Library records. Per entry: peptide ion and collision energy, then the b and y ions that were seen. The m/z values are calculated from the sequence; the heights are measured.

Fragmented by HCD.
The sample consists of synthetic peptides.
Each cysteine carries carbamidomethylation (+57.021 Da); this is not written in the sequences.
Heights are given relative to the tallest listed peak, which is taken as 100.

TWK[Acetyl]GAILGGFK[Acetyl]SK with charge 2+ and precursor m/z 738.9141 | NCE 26
147.113[2] "y1"; 234.145[6] "y2";
288.134[29] "b2"; 404.250[7] "y3";
458.240[28] "b3"; 515.261[6] "b4";
551.319[3] "y4"; 586.298[11] "b5";
595.351[44] "y11++"; 608.340[10] "y5";
665.362[57] "y6"; 688.390[10] "y12++";
699.382[12] "b6"; 778.446[53] "y7";
812.466[6] "b7"; 869.488[2] "b8";
891.530[32] "y8"; 962.567[15] "y9";
1019.588[100] "y10"; 1073.578[1] "b10";
1189.694[56] "y11"; 1243.683[1] "b11"

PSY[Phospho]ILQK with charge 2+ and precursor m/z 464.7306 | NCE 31
147.113[36] "y1"; 185.092[13] "b2";
275.171[18] "y2"; 388.255[15] "y3";
428.122[56] "b3"; 501.340[8] "y4";
541.206[100] "b4"; 654.290[46] "b5";
744.369[18] "y5"; 782.348[4] "b6";
831.401[70] "y6"

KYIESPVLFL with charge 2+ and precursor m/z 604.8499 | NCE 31
132.102[15] "y1"; 279.170[71] "y2";
292.166[1] "b2"; 359.692[7] "b6++";
392.254[3] "y3"; 405.250[7] "b3";
409.226[2] "b7++"; 534.292[7] "b4";
588.376[1] "y5"; 621.324[20] "b5";
718.377[5] "b6"; 817.445[90] "b7";
930.529[100] "b8"; 1077.598[12] "b9"

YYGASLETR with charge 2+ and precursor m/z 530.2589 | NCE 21
276.167[3] "y2"; 327.134[39] "b2";
384.155[9] "b3"; 405.209[4] "y3";
448.727[5] "y8++"; 455.193[6] "b4";
518.293[5] "y4"; 542.225[1] "b5";
605.325[17] "y5"; 676.362[6] "y6";
733.384[100] "y7"; 896.447[9] "y8"

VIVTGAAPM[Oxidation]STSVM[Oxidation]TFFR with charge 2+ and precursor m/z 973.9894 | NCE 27
175.119[2] "y1"; 213.160[18] "b2";
312.228[6] "b3"; 322.187[2] "y2";
413.276[6] "b4"; 469.256[3] "y3";
470.297[2] "b5"; 541.334[14] "b6";
570.303[4] "y4"; 612.372[14] "b7";
668.307[51] "y11++"; 703.826[13] "y12++";
717.339[4] "y5"; 816.407[3] "y6";
818.379[7] "y15++"; 867.913[3] "y16++";
903.439[6] "y7"; 1004.487[3] "y8";
1091.519[8] "y9"; 1238.554[2] "y10";
1335.607[100] "y11"; 1406.644[22] "y12";
1477.681[6] "y13"; 1534.703[12] "y14";
1635.750[7] "y15"; 1734.819[3] "y16"

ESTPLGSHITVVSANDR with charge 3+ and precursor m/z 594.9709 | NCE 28
175.119[7] "y1"; 217.082[4] "b2";
281.633[3] "y5++"; 331.167[7] "y6++";
404.189[5] "y3"; 475.226[13] "y4";
556.296[4] "y10++"; 562.258[53] "y5";
599.812[3] "y11++"; 628.323[27] "y12++";
661.326[34] "y6"; 684.865[18] "y13++";
733.392[100] "y14++"; 760.395[16] "y7";
783.915[14] "y15++"; 827.431[3] "y16++";
861.442[30] "y8"; 974.527[10] "y9"

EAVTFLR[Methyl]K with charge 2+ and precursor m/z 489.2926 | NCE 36
147.113[3] "y1"; 201.087[43] "b2";
289.195[7] "y4++"; 300.155[2] "b3";
317.230[6] "y2"; 339.719[17] "y5++";
389.253[7] "y6++"; 424.771[2] "y7++";
430.314[25] "y3"; 577.382[51] "y4";
678.430[100] "y5"; 777.498[29] "y6";
848.535[4] "y7"

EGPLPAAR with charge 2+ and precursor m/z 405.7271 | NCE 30
175.119[5] "y1"; 187.071[2] "b2";
207.627[14] "y4++"; 246.156[3] "y2";
284.124[2] "b3"; 312.695[2] "y6++";
317.193[5] "y3"; 414.246[100] "y4";
527.330[6] "y5"; 624.383[6] "y6";
681.404[1] "y7"

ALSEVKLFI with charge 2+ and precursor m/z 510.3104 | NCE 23
132.102[23] "y1"; 185.128[46] "b2";
272.160[6] "b3"; 279.170[8] "y2";
401.203[3] "b4"; 418.250[13] "y7++";
444.763[5] "b8++"; 474.792[6] "y8++";
500.271[3] "b5"; 520.349[9] "y4";
619.418[17] "y5"; 628.366[2] "b6";
741.451[14] "b7"; 748.460[12] "y6";
835.492[100] "y7"; 888.519[25] "b8";
948.576[1] "y8"

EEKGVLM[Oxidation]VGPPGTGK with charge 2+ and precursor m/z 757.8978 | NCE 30
147.113[21] "y1"; 204.134[28] "y2";
259.092[5] "b2"; 305.182[6] "y3";
362.203[6] "y4"; 387.187[4] "b3";
444.209[23] "b4"; 459.256[29] "y5";
543.277[27] "b5"; 556.309[76] "y6";
613.330[100] "y7"; 628.855[81] "y13++";
656.361[8] "b6"; 693.376[23] "y14++";
712.399[40] "y8"; 803.397[5] "b7";
859.434[44] "y9"; 902.465[7] "b8";
959.487[17] "b9"; 972.518[66] "y10";
1071.587[21] "y11"; 1128.608[57] "y12"